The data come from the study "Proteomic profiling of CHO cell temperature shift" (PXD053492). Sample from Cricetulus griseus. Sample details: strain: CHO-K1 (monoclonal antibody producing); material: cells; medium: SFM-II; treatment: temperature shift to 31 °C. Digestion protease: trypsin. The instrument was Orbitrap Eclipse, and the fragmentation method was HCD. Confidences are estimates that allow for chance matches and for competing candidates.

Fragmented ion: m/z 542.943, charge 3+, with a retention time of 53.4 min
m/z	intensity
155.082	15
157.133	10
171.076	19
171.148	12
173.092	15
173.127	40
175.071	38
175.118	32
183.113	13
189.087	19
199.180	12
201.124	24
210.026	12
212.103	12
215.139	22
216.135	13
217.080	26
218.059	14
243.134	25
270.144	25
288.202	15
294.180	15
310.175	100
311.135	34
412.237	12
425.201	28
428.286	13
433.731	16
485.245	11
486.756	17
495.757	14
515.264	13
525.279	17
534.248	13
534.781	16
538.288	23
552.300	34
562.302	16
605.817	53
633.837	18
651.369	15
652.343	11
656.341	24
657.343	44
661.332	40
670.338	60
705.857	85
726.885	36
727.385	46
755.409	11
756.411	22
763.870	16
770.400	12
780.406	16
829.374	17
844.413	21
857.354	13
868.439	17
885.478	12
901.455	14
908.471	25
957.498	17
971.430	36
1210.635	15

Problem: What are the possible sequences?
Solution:
* SSLESSKQELIDYK | 99%

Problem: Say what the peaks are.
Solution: 175.071 = b2, 270.144 = b3-H2O, 310.175 = y2, 425.201 = y3, 538.288 = y4, 562.302 = y9^2, 605.817 = y10^2, 651.369 = y5, 661.332 = y11-H2O^2, 670.338 = y11^2, 726.885 = y12^2, 727.385 = y12^2 isotope, 770.400 = y13^2, 780.406 = y6, 908.471 = y7, 1210.635 = y10

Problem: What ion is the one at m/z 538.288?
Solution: At m/z 538.288 the ion is y4, which denotes the last 4 residues (IDYK), charge 1+.